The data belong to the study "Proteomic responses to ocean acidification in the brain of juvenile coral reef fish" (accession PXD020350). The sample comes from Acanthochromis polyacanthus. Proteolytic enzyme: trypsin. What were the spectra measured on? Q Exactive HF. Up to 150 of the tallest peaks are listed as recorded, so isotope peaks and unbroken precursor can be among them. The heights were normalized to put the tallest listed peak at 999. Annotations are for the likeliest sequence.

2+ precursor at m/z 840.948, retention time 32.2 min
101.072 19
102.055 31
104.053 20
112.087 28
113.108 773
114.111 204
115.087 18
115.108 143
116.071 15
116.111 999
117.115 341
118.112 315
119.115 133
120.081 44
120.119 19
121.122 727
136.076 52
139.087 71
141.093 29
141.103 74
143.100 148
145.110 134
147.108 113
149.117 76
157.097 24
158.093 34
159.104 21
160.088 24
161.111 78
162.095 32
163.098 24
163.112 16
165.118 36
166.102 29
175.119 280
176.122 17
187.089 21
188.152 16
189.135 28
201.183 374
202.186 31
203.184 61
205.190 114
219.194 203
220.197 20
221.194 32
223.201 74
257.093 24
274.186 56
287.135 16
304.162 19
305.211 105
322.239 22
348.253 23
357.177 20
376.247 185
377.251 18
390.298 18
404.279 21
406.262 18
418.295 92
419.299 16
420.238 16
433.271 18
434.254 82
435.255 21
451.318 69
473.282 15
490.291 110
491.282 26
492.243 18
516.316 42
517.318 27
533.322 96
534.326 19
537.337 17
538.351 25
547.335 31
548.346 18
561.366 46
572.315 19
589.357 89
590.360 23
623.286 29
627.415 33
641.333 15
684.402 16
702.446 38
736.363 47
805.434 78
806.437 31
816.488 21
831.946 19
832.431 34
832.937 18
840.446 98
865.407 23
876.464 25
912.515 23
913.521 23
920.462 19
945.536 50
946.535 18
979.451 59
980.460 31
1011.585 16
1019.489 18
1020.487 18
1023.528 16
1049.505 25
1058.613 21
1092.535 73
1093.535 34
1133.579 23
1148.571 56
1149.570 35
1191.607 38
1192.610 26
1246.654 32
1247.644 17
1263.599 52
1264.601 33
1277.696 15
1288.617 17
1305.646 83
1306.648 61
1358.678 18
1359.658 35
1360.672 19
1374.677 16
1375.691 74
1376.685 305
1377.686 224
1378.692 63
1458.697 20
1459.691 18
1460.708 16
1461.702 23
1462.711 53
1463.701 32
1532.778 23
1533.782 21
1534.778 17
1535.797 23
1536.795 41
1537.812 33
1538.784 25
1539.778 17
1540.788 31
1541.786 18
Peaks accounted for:
175.119: y1 +R
304.162: y2 +E
492.243: y4 +ST
623.286: y5 +M
736.363: y6 +I
865.407: y7 +E
979.451: y8 +N
1092.535: y9 +I
1191.607: y10 +V
1305.646: y11 +N
376.247: b1 +[+304.2054]-A
490.291: b2 +N
589.357: b3 +V
702.446: b4 +I
816.488: b5 +N
945.536: b6 +E
1058.613: b7 +I
158.093: y1-NH3
287.135: y2-NH3
1288.617: y11-NH3
348.253: a1
561.366: a3
831.946: precursor-H2O 2+
832.431: precursor-NH3 2+
357.177: int(INE)
102.055: immonium E
104.053: immonium M
112.087: immonium R-NH3
305.211: cleaved tag
113.108: tag reporter
114.111: tag reporter
115.108: tag reporter
116.111: tag reporter
117.115: tag reporter
118.112: tag reporter
119.115: tag reporter
120.119: tag reporter
121.122: tag reporter
176.122: y1 isotope
377.251: b1 isotope
590.360: b3 isotope
832.937: precursor-NH3 2+ isotope
946.535: b6 isotope
980.460: y8 isotope
1093.535: y9 isotope
1192.610: y10 isotope
1306.648: y11 isotope
Putative peptide: [+304.2054]-ANVINEIMSTER [almost certain, 99%]
Modifications: an iTRAQ 8-plex tag on the N-terminus; Molecular formula: C63[13C]7H121N20[15N]O24S; Theoretical neutral mass: 1679.8819 Da; Share of listed intensity explained: 54%